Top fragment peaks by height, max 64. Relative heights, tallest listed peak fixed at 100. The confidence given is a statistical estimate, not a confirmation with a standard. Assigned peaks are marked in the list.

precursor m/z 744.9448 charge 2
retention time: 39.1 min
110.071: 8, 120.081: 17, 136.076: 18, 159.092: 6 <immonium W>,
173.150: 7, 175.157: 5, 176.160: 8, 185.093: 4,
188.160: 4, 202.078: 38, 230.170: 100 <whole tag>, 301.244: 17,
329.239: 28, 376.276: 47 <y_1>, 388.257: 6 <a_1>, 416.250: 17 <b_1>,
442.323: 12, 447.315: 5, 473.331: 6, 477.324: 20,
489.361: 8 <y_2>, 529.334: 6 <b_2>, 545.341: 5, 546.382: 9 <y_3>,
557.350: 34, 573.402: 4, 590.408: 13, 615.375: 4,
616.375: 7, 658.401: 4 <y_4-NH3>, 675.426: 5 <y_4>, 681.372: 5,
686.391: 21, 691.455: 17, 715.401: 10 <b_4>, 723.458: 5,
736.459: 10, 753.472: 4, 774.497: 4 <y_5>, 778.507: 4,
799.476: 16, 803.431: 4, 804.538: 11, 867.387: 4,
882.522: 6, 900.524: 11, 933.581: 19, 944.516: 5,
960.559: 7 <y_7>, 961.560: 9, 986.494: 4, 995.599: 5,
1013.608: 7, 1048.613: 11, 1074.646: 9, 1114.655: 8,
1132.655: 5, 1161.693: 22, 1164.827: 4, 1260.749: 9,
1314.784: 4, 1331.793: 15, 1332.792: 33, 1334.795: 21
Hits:
1. (+229.16)-WIGEVEGLK(+229.16) [99%]
PTMs: a TMT 6/10/11-plex tag on the N-terminus and a TMT 6/10/11-plex tag on K9 | Elemental formula: C64[13C]8H115N13[15N]2O18 | Error: -0.2 ppm | Intensity explained: 29% | Cleavages seen: 7 of 8 | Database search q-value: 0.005 | Neutral mass: 1487.875 Da
Probable second peptide in the scan: (+229.16)-VLDELTLTK(+229.16) [z=2] - b_2 442.32, y_2 477.32, b_3 557.35, y_3 590.41, b_4 686.39, y_4 691.46, b_5 799.48, y_5 804.54, b_6 900.52, y_6 933.58, b_7 1013.61, y_7 1048.61, b_8 1114.66, y_8 1161.69

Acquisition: This sample is of Chryseobacterium sp. P567 origin. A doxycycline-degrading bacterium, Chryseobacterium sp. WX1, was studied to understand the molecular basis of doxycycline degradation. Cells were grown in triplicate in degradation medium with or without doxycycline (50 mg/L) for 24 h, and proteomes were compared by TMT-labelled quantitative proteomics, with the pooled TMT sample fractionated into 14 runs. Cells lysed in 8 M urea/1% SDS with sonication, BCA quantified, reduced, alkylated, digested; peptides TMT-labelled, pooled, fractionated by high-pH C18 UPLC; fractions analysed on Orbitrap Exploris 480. Recorded for this sample: strain: WX1; material: cells; time: 24 h; medium: doxycycline degradation medium. The proteins had been digested by trypsin. Recorded with HCD fragmentation (instrument: Orbitrap Exploris 480).